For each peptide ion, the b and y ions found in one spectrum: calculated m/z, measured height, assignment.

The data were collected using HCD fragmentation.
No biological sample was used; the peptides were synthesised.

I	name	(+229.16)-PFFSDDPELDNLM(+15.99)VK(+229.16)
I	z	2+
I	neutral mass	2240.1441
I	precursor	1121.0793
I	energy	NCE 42
          m/z (Th)  RelativeIntensity         assignment
--------------------------------------------------------
           327.223                  7                b1+
           376.276                 83                y1+
           474.291                 66                b2+
           475.344                 35                y2+
           621.360                 30                b3+
           622.380                  9                y3+
           708.392                 14                b4+
           823.419                 48                b5+
           938.446                100                b6+
          1035.499                  2                b7+
          1164.541                 11                b8+
          1277.625                  2                b9+
          1303.713                  1                y9+
          1392.652                  7               b10+
          1506.695                  3               b11+

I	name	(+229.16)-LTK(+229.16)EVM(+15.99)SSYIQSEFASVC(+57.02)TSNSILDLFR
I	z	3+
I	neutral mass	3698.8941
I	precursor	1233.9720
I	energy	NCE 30
          m/z (Th)  RelativeIntensity         assignment
--------------------------------------------------------
           175.119                 16                y1+
           322.187                 14                y2+
           343.254                  8                b1+
           435.271                 48                y3+
           465.805                  6               b4++
           515.339                 11               b5++
           550.298                 19                y4+
           588.857                  8               b6++
           632.373                  7               b7++
           663.382                 26                y5+
           675.889                 16               b8++
           757.420                 52               b9++
           776.466                  8                y6+
           813.962                 65              b10++
           863.499                 12                y7+
           877.992                 74              b11++
           921.508                 34              b12++
           977.541                 51                y8+
           986.029                 80              b13++
          1029.671                  5                b5+
          1059.563                 74              b14++
          1064.573                 33                y9+
          1095.082                 78              b15++
          1138.598                 33              b16++
          1165.621                 44               y10+
          1188.132                 13              b17++
          1325.652                100               y11+
          1350.770                  9                b8+
          1424.720                 30               y12+
          1511.752                 52               y13+
          1582.789                 31               y14+
          1626.918                 14               b10+
          1729.858                 11               y15+

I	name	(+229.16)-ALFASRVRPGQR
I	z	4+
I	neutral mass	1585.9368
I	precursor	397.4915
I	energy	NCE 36
          m/z (Th)  RelativeIntensity         assignment
--------------------------------------------------------
           175.119                 27                y1+
           229.130                  6               y4++
           301.207                 82                b1+
           303.178                  3                y2+
           307.180                  2               y5++
           319.190                  2              y8+++
           342.869                  2              y9+++
           356.714                 12               y6++
           360.199                 13                y3+
           377.571                  4              b8+++
           391.892                  4             y10+++
           414.291                100                b2+
           428.929                  2             b10+++
           429.586                 12             y11+++
           438.269                  5               b6++
           457.252                 46                y4+
           471.616                  6             b11+++
           478.281                 15               y8++
           487.803                  2               b7++
           513.799                  4               y9++
           561.360                 30                b3+
           587.334                  7              y10++
           613.353                  1                y5+
           632.397                  5                b4+
           642.891                  2              b10++
           643.876                  5              y11++
           719.429                  1                b5+

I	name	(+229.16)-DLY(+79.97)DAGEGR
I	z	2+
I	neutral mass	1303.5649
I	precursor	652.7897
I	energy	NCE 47
          m/z (Th)  RelativeIntensity         assignment
--------------------------------------------------------
           175.119                 51                y1+
           232.140                100                y2+
           345.197                 99                b1+
           361.183                  8                y3+
           418.204                 16                y4+
           458.281                 38                b2+
           489.242                 96                y5+
           604.269                  7                y6+
           701.311                 12                b3+
           816.338                 39                b4+
           847.298                  1                y7+
           887.375                  5                b5+
           944.396                  5                b6+
           960.382                  7                y8+
          1130.460                  2                b8+

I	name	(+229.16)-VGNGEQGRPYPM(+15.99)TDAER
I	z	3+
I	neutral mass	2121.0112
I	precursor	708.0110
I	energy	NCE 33
          m/z (Th)  RelativeIntensity         assignment
--------------------------------------------------------
           175.119                 50                y1+
           329.239                 17                b1+
           375.199                100                y3+
           514.278                100               b8++
           644.336                 33              b10++
           686.367                100                b5+
           718.833                 33              y12++
           835.361                 17                y7+
           874.417                 83              b14++
           897.397                 17              y16++
           974.457                 33              b16++
          1095.478                 33                y9+

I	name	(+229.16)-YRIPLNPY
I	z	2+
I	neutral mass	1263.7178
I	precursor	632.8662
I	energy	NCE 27
          m/z (Th)  RelativeIntensity         assignment
--------------------------------------------------------
           279.134                100                y2+
           393.177                 13                y3+
           393.234                  4                b1+
           436.781                  6               b5++
           493.803                 64               b6++
           542.329                 28               b7++
           549.335                  5                b2+
           603.314                 12                y5+
           662.419                 10                b3+
           872.556                 12                b5+
           986.598                 50                b6+

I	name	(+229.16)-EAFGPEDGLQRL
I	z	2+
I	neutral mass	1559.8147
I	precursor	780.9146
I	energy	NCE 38
          m/z (Th)  RelativeIntensity         assignment
--------------------------------------------------------
           288.203                  5                y2+
           359.213                 44                b1+
           416.262                  3                y3+
           430.250                 38                b2+
           529.346                  2                y4+
           577.318                 31                b3+
           586.367                100                y5+
           634.340                 27                b4+
           701.394                 13                y6+
           715.367                 11              b11++
           731.393                  2                b5+
           830.437                  1                y7+
           860.435                 10                b6+
           927.489                  7                y8+
           975.462                 33                b7+
           984.511                 15                y9+
          1032.484                 16                b8+
          1131.579                 10               y10+
          1145.568                  8                b9+
          1202.616                 15               y11+
          1273.626                  3               b10+

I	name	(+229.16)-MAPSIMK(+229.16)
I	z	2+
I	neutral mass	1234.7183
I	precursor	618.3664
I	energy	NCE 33
          m/z (Th)  RelativeIntensity         assignment
--------------------------------------------------------
           361.211                 78                b1+
           376.276                 29                y1+
           402.746                  3               y5++
           432.248                100                b2+
           438.265                  2               y6++
           507.316                 25                y2+
           529.301                  2                b3+
           616.333                  9                b4+
           620.400                  8                y3+
           707.432                  9                y4+
           729.417                 12                b5+
           804.485                 87                y5+
           860.457                  8                b6+
           875.522                 37                y6+

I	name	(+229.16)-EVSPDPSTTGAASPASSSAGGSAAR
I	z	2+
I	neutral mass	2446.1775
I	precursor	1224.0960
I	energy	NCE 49
          m/z (Th)  RelativeIntensity         assignment
--------------------------------------------------------
           175.119                 17                y1+
           246.156                  2                y2+
           317.193                  3                y3+
           359.213                100                b1+
           404.225                  2                y4+
           458.281                 27                b2+
           461.247                  2                y5+
           518.268                  3                y6+
           545.313                 17                b3+
           589.305                  4                y7+
           676.337                  4                y8+
           757.393                 21                b5+
           763.369                  3                y9+
           850.401                  3               y10+
           921.438                  1               y11+
          1018.491                  7               y12+
          1105.523                  2               y13+
          1176.560                  2               y14+
          1304.619                  2               y16+
          1690.799                  2               y20+

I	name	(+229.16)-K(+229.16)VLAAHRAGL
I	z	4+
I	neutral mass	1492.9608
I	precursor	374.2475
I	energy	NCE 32
          m/z (Th)  RelativeIntensity         assignment
--------------------------------------------------------
           132.102                  5                y1+
           189.123                  4                y2+
           260.160                  1                y3+
           277.164                 20               y5++
           294.218                 20               b1++
           312.682                  5               y6++
           343.752                 76               b2++
           348.201                  2               y7++
           360.243                  2              b6+++
           400.294                100               b3++
           404.743                  1               y8++
           412.276                  9              b7+++
           416.262                 32                y4+
           435.812                 79               b4++
           454.963                 14              b9+++
           471.331                 34               b5++
           539.860                  6               b6++
           553.320                 37                y5+
           624.358                 17                y6+
           695.395                 12                y7+
           808.479                  2                y8+
           941.655                  1                b5+

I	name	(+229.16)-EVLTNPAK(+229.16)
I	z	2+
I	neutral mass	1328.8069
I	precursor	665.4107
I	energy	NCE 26
          m/z (Th)  RelativeIntensity         assignment
--------------------------------------------------------
           359.213                 46                b1+
           376.276                 34                y1+
           458.281                 47                b2+
           544.366                100                y3+
           571.365                 47                b3+
           658.409                 49                y4+
           672.413                 47                b4+
           759.456                 57                y5+
           786.456                 90                b5+
           872.540                 46                y6+
           954.546                 26                b7+
           971.609                 45                y7+

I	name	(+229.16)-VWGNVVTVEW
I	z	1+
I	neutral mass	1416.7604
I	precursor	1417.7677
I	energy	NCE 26
          m/z (Th)  RelativeIntensity         assignment
--------------------------------------------------------
           329.239                  9                b1+
           515.318                 16                b2+
           572.339                  7                b3+
           686.382                 18                b4+
           785.451                 53                b5+
           884.519                 96                b6+
           985.567                 65                b7+
          1084.635                 88                b8+
          1089.536                  8                y9+
          1213.678                100                b9+